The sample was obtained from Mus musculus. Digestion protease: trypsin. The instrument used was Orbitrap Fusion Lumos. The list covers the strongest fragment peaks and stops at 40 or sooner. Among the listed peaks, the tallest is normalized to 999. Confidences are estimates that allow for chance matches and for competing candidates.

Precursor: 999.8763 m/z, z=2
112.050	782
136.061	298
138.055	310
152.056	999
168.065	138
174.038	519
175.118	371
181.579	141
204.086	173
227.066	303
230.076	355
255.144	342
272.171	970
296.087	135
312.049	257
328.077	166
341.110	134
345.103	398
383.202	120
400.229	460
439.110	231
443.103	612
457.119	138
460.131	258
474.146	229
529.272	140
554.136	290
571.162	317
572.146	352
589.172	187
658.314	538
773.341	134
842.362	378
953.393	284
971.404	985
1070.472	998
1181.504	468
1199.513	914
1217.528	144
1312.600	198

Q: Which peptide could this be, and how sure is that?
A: (ac)-SDNDDIEVES(ph)DEEQPR
Reliability: very high

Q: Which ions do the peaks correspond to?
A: 1070.472 = y9-98; 971.404 = y8-98; 272.171 = y2; 1199.513 = y10-98; 658.314 = y5; 400.229 = y3; 345.103 = int(DND); 842.362 = y7-98; 175.118 = y1; 230.076 = int(DN); 572.146 = b5-17; 255.144 = y2-17; 571.162 = b5-18; 227.066 = b2-18; 460.131 = int(DNDD); 474.146 = b4; 1312.600 = y11-98; 589.172 = b5; 529.272 = y4; 457.119 = b4-17; 341.110 = b3-18; 773.341 = y6; 383.202 = y3-17

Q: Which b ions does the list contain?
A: b4 and b5.

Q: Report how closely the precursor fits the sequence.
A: The deviation from the calculated m/z of 999.8760 is +0.3 ppm.

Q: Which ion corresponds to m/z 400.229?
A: At m/z 400.229: y3, corresponding to the last 3 residues (QPR), charge 1+.